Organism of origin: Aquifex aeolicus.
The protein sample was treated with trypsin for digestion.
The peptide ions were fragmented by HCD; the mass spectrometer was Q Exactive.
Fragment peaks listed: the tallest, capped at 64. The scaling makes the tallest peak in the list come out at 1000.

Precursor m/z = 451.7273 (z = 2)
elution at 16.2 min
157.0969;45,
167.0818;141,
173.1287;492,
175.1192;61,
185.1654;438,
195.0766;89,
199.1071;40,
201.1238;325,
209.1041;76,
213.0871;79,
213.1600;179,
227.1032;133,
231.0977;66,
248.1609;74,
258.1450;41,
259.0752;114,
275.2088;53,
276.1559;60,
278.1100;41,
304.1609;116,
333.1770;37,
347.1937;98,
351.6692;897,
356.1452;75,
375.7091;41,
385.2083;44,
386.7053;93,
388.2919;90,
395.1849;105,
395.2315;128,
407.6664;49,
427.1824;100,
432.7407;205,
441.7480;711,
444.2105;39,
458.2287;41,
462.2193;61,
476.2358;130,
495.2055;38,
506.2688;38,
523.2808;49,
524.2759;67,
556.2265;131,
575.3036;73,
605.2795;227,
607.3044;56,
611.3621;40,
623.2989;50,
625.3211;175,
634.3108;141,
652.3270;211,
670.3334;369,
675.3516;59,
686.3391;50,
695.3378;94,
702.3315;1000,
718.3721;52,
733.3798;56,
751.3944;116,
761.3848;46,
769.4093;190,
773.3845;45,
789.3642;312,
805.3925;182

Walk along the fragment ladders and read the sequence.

Precursor: m/z 451.7273; charge: 2+; neutral mass: 901.440 Da.

y series, read from the C-terminus, beginning at water plus a proton (19.018):
y2 276.1559: +257.1381 = a mass that would fit E + K, or R + T
y3 347.1937: +71.0378 = A
y4 476.2358: +129.0421 = E
y5 605.2795: +129.0437 = E
y6 702.3315: +97.0520 = P
y7 789.3642: +87.0327 = S
MH+ exceeds the last y ion by 113.08, corresponding to L/I

Putting the steps together: LSPEEA<gap 257.1381>. This is not a full sequence. Leu and Ile weigh the same, so both are written L.

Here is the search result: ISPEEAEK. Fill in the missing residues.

257.1381 = EK (calculated 257.138)
The whole peptide comes to 901.439 Da, against 901.440 measured.

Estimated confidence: 99%
Fragment assignments: 173.1287 [a2]; 201.1238 [b2]; 258.1450 [y2-18]; 276.1559 [y2]; 347.1937 [y3]; 351.6692 [y6^2]; 356.1452 [int PEE]; 395.1849 [y7^2]; 427.1824 [int PEEA]; 458.2287 [y4-18]; 476.2358 [y4]; 556.2265 [int PEEAE]; 605.2795 [y5]; 702.3315 [y6]; 789.3642 [y7]